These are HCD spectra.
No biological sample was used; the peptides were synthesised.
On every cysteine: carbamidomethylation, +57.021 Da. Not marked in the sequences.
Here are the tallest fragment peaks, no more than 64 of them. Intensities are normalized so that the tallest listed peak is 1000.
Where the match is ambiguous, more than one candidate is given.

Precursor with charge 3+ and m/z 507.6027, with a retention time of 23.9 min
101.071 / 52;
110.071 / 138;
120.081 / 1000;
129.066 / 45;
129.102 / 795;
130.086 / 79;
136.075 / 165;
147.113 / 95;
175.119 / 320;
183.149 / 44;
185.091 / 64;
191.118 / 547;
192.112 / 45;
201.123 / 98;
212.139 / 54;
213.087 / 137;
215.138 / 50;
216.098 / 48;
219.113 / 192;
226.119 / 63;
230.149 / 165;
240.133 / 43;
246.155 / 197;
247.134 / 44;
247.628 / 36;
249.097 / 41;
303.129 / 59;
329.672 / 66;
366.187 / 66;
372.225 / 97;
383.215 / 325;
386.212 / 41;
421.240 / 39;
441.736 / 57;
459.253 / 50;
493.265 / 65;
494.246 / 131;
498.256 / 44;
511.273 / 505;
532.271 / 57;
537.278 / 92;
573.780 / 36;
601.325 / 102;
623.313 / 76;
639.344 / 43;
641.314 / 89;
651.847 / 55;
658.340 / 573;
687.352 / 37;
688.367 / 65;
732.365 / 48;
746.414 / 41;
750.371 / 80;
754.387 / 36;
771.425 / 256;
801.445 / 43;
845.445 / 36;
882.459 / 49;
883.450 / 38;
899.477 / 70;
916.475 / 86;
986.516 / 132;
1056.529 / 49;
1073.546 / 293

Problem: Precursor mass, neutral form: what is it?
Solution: 1519.786 Da = 3 × (m/z − 1.00728).

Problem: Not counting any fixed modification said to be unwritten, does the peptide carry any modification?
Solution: No, none to report.

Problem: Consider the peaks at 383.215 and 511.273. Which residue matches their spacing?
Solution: Taking the difference yields 128.058, in agreement with glutamine (Q), residue mass 128.059.

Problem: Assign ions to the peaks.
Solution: immonium Q = 101.071 | immonium H = 110.071 | immonium F = 120.081 | y1 = 175.119 | a2 = 191.118 | y3++ = 192.112 | int. TK-H2O = 212.139 | int. SQ = 216.098 | b2 = 219.113 | int. TK = 230.149 | y2 = 246.155 | y4-NH3++ = 247.628 | int. SSQ = 303.129 | y5++ = 329.672 | y3-NH3 = 366.187 | y3 = 383.215 | y6++ = 386.212 | y7-NH3++ = 441.736 | y4-H2O = 493.265 | y4-NH3 = 494.246 | y4 = 511.273 | y9++ = 537.278 | y10++ = 601.325 | y5-NH3 = 641.314 | y11++ = 651.847 | y5 = 658.340 | b7-H2O = 732.365 | b7 = 750.371 | y6 = 771.425 | b8-H2O = 845.445 | y7-NH3 = 882.459 | y7 = 899.477 | y8 = 986.516 | y9-NH3 = 1056.529 | y9 = 1073.546

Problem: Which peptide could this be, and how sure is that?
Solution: AFTKSSQLFQHAR
How sure: almost certain
Lower-ranked matches: -

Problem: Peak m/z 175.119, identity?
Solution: What appears at m/z 175.119 is y1, namely the last residue (R), charge 1+.

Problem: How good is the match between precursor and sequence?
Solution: Calculation gives m/z 507.6038, hence an error of -2.2 ppm.